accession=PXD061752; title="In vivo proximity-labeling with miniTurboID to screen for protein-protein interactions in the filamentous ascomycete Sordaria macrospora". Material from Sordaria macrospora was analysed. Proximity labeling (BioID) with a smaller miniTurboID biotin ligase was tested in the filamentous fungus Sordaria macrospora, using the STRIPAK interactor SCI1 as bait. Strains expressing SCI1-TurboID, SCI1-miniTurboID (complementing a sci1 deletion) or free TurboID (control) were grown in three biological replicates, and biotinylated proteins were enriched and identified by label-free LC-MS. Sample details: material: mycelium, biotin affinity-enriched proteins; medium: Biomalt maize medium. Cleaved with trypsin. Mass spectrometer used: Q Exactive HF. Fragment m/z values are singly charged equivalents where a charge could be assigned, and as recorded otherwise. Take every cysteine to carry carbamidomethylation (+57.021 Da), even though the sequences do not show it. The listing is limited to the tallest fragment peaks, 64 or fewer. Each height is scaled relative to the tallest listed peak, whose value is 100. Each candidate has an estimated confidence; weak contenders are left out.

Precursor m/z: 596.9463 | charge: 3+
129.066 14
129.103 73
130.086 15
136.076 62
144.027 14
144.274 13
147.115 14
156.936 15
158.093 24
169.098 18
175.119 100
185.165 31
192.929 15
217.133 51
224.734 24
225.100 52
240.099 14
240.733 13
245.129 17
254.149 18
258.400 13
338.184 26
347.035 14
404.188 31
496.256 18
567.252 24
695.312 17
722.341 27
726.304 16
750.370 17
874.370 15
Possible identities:
1. SHIASPEPFQQYGGDR (0.99)
Molecular formula: C78H113N23O26
Explained intensity: 55%
Bonds covered: 8 of 15
Source protein: Uncharacterized protein (SMACR_00867, A0A8S9A678)
Position in protein: 490-505
Stretches of unproven order: S1-H2, A4-S5, P6-E7, P8-Q10, G13-D15
Fragment matches:
129.066 14 unknown
129.103 73 unknown
130.086 15 unknown
136.076 62 imm. Y
144.027 14 unknown
144.274 13 unknown
147.115 14 unknown
156.936 15 unknown
158.093 24 y1-NH3
169.098 18 unknown
175.119 100 y1
185.165 31 unknown
192.929 15 unknown
217.133 51 int(PF-CO)
224.734 24 unknown
225.100 52 b2
240.099 14 unknown
240.733 13 unknown
245.129 17 int(PF)
254.149 18 unknown
258.400 13 unknown
338.184 26 b3
347.035 14 unknown
404.188 31 y4
496.256 18 b5
567.252 24 y5
695.312 17 y6
722.341 27 b7
726.304 16 unknown
750.370 17 unknown
874.370 15 unknown